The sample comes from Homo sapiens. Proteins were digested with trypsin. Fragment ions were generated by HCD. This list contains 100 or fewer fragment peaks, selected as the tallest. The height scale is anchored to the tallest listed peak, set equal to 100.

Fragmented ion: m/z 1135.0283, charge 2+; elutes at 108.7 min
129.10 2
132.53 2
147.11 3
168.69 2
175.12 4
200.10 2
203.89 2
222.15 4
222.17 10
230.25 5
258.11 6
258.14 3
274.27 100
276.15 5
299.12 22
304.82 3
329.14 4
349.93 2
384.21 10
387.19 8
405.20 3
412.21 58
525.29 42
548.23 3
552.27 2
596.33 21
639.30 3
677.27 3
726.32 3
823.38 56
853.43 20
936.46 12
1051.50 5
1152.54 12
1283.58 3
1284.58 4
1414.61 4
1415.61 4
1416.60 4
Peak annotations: 147.11 is y1 +K | 276.15 is y2 +E | 405.20 is y3 +E | 552.27 is y4 +F | 639.30 is y5 +S | 726.32 is y6 +S | 823.38 is y7 +P | 936.46 is y8 +L | 1051.50 is y9 +D | 1152.54 is y10 +T | 1283.58 is y11 +M | 129.10 is y1-H2O | 258.14 is y2-H2O | 387.19 is y3-H2O | 548.23 is int(PSSFE) | 677.27 is int(PSSFEE) | 1284.58 is y11 iso1
Likeliest peptide: AVEILAQ[Deamidated]EMMTDLPSSFEEK
Confidence: tentative, 60%
Lower-ranked matches: AVEILAQEMMTDLPSSFEEK selected as M+1 (doubtful, 30%)
The extra dalton could be deamidation or an isotope peak.
Source protein: Sterol carrier protein 2 (SCP2, P22307); Location: 251-270; Taxon: Homo sapiens; Neutral mass: 2268.042 Da